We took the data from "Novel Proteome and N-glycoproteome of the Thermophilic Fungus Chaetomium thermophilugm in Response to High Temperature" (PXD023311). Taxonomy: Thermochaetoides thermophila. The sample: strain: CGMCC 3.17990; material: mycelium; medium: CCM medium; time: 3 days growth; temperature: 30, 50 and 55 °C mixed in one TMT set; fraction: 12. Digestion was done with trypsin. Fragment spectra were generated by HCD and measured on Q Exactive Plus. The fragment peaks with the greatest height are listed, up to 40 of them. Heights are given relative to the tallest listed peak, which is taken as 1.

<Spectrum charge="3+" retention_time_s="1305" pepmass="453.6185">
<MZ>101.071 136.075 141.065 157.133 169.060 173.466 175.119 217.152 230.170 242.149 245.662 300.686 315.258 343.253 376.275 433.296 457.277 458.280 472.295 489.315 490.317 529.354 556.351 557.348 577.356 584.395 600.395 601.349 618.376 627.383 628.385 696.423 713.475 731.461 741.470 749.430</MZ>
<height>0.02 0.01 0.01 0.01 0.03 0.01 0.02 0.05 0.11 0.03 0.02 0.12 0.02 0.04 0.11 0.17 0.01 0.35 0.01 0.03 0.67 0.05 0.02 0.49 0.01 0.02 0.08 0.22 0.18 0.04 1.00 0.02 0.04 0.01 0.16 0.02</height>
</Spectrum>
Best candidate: [+229.1629]-LDVALQGGK[+229.1629]
Assignment confidence: confident, 99%
Theoretical neutral mass: 1357.8335 Da | Explained intensity: 89% | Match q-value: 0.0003 | Protein match: Glutathione S-transferase-like protein (CTHT_0020140, G0S391) | Precursor neutral mass: 1357.834 Da
Labelled peaks: 376.28 is y1 | 433.30 is y2 | 217.15 is y2++ | 490.32 is y3 | 245.66 is y3++ | 618.38 is y4 | 731.46 is y5 | 343.25 is b1 | 458.28 is b2 | 557.35 is b3 | 628.39 is b4 | 741.47 is b5 | 601.35 is y4-NH3 | 315.26 is a1 | 529.35 is a3 | 713.48 is a5 | 242.15 is internal LQ | 101.07 is Imm-Q | 230.17 is whole tag